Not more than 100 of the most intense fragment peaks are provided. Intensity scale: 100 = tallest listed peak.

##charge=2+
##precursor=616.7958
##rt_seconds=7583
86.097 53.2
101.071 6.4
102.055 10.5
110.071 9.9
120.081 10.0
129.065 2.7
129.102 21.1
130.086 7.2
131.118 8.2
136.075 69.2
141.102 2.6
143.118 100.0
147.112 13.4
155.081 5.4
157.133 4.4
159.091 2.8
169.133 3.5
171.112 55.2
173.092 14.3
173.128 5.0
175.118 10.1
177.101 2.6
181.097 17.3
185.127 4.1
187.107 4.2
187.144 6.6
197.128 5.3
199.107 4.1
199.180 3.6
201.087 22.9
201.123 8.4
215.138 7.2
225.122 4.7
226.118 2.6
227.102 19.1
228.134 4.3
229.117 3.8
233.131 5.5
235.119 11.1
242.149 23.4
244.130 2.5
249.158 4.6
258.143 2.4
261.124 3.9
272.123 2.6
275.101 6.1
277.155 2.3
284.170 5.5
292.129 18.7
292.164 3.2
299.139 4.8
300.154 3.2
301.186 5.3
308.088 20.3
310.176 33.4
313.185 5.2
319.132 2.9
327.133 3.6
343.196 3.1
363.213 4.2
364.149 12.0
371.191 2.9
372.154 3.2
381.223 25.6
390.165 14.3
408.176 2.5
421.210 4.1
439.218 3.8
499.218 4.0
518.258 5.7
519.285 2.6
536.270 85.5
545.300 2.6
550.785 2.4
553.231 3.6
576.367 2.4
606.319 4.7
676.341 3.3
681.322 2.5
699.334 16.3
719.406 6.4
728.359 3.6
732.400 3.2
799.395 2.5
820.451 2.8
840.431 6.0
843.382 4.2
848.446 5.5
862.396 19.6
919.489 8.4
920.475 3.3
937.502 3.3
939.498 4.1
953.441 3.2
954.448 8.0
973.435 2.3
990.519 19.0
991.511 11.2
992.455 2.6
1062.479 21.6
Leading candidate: AVAEYYPEYK - confident
Theoretical neutral mass: 1231.5761 Da
Precursor error: +0.8 ppm
Cleavages seen: 8 of 9
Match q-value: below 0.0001
Protein's organism: Danio rerio
Stretches of unproven order: A1-V2
Marked peaks:
a2+	143.12
y4+	536.27
Y immonium	136.08
b2+	171.11
y2+	310.18
b3+	242.15
internal AE	201.09
y8+	1062.48
y1-H2O+	129.10
y6+	862.40
internal PE	227.10
y5+	699.33
internal AE-CO	173.09
internal YPE	390.17
y1+	147.11
internal AEY	364.15
E immonium	102.06
y1-NH3+	130.09
y4-H2O+	518.26
internal YY-CO	299.14
y3-H2O+	421.21
internal PE-CO	199.11
internal YP	261.12
y3+	439.22
internal EYYP	553.23
internal YY	327.13
internal VAE	300.15
internal YPE-H2O	372.15
y2-H2O+	292.16
a4+	343.20
b4+	371.19
y5-H2O+	681.32
y7-H2O+	973.44

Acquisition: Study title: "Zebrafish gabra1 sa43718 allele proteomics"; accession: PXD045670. The specimen is from Danio rerio. Proteomics of whole brain homogenates from zebrafish larvae carrying the gabra1 sa43718 nonsense allele compared with wildtype siblings. Pools of nine brains per genotype with two biological replicates were analysed to find proteins with abnormal expression after loss of gabra1 function. The peptides result from digestion with trypsin. The experiment used Q Exactive as its mass spectrometer.